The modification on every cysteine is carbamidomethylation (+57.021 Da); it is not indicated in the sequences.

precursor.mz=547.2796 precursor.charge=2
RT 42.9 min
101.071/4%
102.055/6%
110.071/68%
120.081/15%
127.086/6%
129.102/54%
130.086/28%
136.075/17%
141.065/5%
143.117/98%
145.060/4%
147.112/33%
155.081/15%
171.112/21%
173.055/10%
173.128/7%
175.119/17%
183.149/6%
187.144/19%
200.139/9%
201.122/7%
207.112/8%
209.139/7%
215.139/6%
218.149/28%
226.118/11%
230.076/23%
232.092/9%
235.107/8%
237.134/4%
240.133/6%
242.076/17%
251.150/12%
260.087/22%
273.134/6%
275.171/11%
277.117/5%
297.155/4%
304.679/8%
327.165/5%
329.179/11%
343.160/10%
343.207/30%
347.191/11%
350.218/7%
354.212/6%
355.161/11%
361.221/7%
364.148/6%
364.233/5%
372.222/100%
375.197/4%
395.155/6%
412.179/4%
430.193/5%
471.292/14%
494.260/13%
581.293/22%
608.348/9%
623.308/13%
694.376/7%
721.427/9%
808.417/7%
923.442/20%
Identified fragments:
  143.117 a2+
  129.102 y1-H2O+
  147.112 y1+
  218.149 y2+
  130.086 y1-NH3+
  581.293 y5+
  171.112 b2+
  923.442 y8+
  120.081 immonium F
  494.260 y4+
  347.191 y3+
  329.179 y3-H2O+
  343.160 int. DNL
  200.139 y2-H2O+
  201.122 y2-NH3+
  694.376 y6+
  808.417 y7+
  102.055 immonium E
  364.148 int. SFE
  430.193 int. DNLS
Top candidate: AVDNLSFEAK
How sure: confident, 99%
Alternative assignments: none close
Calculated mass: 1092.5451 Da; Mass error: -0.4 ppm; Matched intensity: 42%; Bond coverage: 8 of 9; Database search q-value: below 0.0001; Residues whose order the peaks leave open: A1-V2
Further peaks fit a co-eluting peptide: DGSLLHVPGAK, charge 2, m/z 547.30; its peaks: b2+ 173.055, b3+ 260.087, y3+ 275.171, y4+ 372.222, y5+ 471.292, y6+ 608.348

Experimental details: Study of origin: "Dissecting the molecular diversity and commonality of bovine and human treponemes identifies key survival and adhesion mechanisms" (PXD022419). Conditions of this sample: material: cell pellet. Protease for the digest: trypsin. What were the spectra measured on? Q Exactive.